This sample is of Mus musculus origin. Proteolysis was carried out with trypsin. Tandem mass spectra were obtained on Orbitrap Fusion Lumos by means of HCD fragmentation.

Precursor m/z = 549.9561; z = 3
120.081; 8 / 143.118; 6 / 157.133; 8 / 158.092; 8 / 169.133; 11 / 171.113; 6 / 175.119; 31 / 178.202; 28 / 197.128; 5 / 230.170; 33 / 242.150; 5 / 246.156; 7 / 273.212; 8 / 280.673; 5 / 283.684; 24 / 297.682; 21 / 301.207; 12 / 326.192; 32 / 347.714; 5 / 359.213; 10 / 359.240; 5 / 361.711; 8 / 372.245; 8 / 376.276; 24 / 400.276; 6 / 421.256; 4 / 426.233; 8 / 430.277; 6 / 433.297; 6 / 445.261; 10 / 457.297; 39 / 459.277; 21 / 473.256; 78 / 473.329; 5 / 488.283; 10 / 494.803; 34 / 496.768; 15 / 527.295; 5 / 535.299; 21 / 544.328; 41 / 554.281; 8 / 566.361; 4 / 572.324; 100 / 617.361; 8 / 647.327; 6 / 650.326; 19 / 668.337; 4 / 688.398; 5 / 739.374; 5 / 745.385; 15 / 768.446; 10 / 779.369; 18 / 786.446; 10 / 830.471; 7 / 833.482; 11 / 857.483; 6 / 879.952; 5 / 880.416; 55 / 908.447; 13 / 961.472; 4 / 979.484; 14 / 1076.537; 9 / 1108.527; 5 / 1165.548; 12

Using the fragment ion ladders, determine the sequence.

From precursor m/z 549.9561 and charge 3+, the neutral mass comes to 1646.846 Da.

Series: y; read from: C-terminus; start: water plus a proton (19.018):
y1 175.119: +156.101 = R
y3 421.256: +246.137 = a gap that could be F + V
y4 535.299: +114.043 = N
y5 650.326: +115.027 = D
y6 779.369: +129.043 = E
y7 880.416: +101.047 = T
y8 979.484: +99.068 = V
y9 1076.537: +97.053 = P
End of the y ladder to MH+: 571.32 = an unread stretch

The b series is read from the N-terminus and starts from a proton (1.007):
b1 359.213: +358.206 = E with the terminal +229.16
b2 473.256: +114.043 = N
b3 572.324: +99.068 = V
b5 768.446: +196.122 = a gap that could be P + V

So far the sequence reads [TMT6plex]-ENVPVTEDN<246.137>R, with masses in place of the unread parts.

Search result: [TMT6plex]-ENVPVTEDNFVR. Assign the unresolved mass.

The gap of 246.137 is FV, calculated 246.137.
Its calculated mass is 1646.847 Da, and the precursor gives 1646.846.

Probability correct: 0.99
Fragment ions: y1 at 175.119, y3 at 421.256, y4 at 535.299, y5 at 650.326, y6 at 779.369, y7 at 880.416, y8 at 979.484, y9 at 1076.537, b1 at 359.213, b2 at 473.256, b3 at 572.324, b5 at 768.446, y1-NH3 at 158.092, y8-H2O at 961.472, a2 at 445.261, a3 at 544.328, internal VP-CO at 169.133, internal VP at 197.128, immonium F at 120.081, cleaved tag at 230.170